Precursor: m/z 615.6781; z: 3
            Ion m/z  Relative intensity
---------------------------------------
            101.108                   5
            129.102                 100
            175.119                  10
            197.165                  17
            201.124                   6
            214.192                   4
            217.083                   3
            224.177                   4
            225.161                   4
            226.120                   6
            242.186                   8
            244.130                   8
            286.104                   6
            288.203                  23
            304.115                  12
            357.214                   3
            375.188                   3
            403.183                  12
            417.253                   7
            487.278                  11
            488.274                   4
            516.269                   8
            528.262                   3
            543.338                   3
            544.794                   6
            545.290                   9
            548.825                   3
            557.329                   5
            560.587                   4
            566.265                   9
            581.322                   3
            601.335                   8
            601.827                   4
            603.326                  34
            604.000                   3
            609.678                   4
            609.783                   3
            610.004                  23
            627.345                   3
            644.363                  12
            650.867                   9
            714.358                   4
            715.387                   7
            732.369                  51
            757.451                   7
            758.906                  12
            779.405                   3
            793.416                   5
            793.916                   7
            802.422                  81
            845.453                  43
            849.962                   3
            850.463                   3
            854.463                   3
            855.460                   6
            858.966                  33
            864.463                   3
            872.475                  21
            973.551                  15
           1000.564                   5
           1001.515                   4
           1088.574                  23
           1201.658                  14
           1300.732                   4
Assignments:
175.119 → y1 +R
288.203 → y2 +I
603.326 → y4 +WE
732.369 → y5 +E
845.453 → y6 +L
973.551 → y7 +K
487.278 → y7++
1088.574 → y8 +D
544.794 → y8++
1201.658 → y9 +L
601.335 → y9++
1300.732 → y10 +V
650.867 → y10++
715.387 → y11++ +E
758.906 → y12++ +S
802.422 → y13++ +S
858.966 → y14++ +I
242.186 → b2 +KI
545.290 → b5 +SSE
644.363 → b6 +V
757.451 → b7 +L
872.475 → b8 +D
1000.564 → b9 +K
557.329 → b10++ +L
714.358 → y5-H2O
793.416 → y13-H2O++
849.962 → y14-H2O++
224.177 → b2-H2O
225.161 → b2-NH3
528.262 → b5-NH3
854.463 → b8-H2O
101.108 → a1
214.192 → a2
609.678 → precursor-H2O+++
610.004 → precursor-NH3+++
201.124 → int IS
217.083 → int SE
244.130 → int DK
286.104 → int SSE-H2O
304.115 → int SSE
357.214 → int LDK
403.183 → int SSEV
793.916 → y13-H2O++ M+1
850.463 → y14-H2O++ M+1
Candidates: {"KISSEVLDKLEWEIR": "very strong, 99%"}
Modified residues: none | Formula: C83H137N21O26 | Theoretical neutral mass: 1844.0044 Da | Share of listed intensity explained: 75% | Taxon: Methanococcus maripaludis

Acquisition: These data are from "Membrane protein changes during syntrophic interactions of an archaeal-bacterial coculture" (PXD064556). Species in the dataset: Nitratidesulfovibrio vulgaris str. Hildenborough and Methanococcus maripaludis S2. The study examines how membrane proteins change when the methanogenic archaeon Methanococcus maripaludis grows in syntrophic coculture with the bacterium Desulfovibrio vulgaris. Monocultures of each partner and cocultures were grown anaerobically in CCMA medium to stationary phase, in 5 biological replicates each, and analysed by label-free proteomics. Conditions of this sample: treatment: monoculture; material: whole cells; medium: CCMA medium, anaerobic, 37 °C; time: stationary phase. Cleavage enzyme: trypsin. These are HCD spectra acquired on Orbitrap Exploris 480.